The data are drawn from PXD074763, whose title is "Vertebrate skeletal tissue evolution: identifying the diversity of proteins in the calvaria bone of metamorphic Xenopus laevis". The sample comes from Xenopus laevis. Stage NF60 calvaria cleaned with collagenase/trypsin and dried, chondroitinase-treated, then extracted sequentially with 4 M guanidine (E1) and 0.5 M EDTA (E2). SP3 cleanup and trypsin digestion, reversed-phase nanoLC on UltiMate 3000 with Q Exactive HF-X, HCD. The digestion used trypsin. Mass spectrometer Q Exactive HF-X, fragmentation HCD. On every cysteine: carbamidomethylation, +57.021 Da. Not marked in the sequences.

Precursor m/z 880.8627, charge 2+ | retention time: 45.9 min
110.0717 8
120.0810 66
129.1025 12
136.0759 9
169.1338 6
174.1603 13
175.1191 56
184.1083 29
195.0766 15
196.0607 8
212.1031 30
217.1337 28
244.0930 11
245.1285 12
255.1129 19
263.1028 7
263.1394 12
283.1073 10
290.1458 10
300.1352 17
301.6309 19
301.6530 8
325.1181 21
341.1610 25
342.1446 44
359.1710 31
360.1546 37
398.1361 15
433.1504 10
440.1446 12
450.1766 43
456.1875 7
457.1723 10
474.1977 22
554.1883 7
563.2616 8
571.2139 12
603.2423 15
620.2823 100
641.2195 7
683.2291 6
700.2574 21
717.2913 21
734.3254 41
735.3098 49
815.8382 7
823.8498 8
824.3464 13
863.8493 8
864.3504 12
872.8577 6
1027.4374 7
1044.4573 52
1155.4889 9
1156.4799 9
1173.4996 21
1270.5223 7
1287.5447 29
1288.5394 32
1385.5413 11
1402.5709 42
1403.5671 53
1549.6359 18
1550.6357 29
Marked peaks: 175.1191 -> y_1 +R, 290.1458 -> y_2 +D, 450.1766 -> y_3 +C, 563.2616 -> y_4 +I, 620.2823 -> y_5 +G, 734.3254 -> y_6 +N, 1044.4573 -> y_8 +YF, 1173.4996 -> y_9 +E, 1287.5447 -> y_10 +N, 1402.5709 -> y_11 +D, 1549.6359 -> y_12 +F, 823.8498 -> y_13++ +P, 212.1031 -> b_2 +NP, 359.1710 -> b_3 +F, 474.1977 -> b_4 +D, 717.2913 -> b_6 +NE, 433.1504 -> y_3-NH3, 1027.4374 -> y_8-NH3, 1155.4889 -> y_9-H2O, 1156.4799 -> y_9-NH3, 1270.5223 -> y_10-NH3, 1385.5413 -> y_11-NH3, 195.0766 -> b_2-NH3, 341.1610 -> b_3-H2O, 342.1446 -> b_3-NH3, 456.1875 -> b_4-H2O, 457.1723 -> b_4-NH3, 571.2139 -> b_5-NH3, 700.2574 -> b_6-NH3, 184.1083 -> a_2, 217.1337 -> internal PF-CO, 244.0930 -> internal NE, 245.1285 -> internal PF, 263.1028 -> internal FD, 360.1546 -> internal PFD, 603.2423 -> internal PFDNE, 120.0810 -> imm. F, 136.0759 -> imm. Y, 824.3464 -> y_13++ 13C, 1288.5394 -> y_10 13C, 1403.5671 -> y_11 13C, 1550.6357 -> y_12 13C
Leading candidate: NPFDNEYFNGICDR (very likely, 90%)
Chemical formula: C76H105N21O26S
Calculated mass: 1759.7260 Da
Neutral mass: 1759.711 Da
Residues whose order the peaks leave open: Y7-F8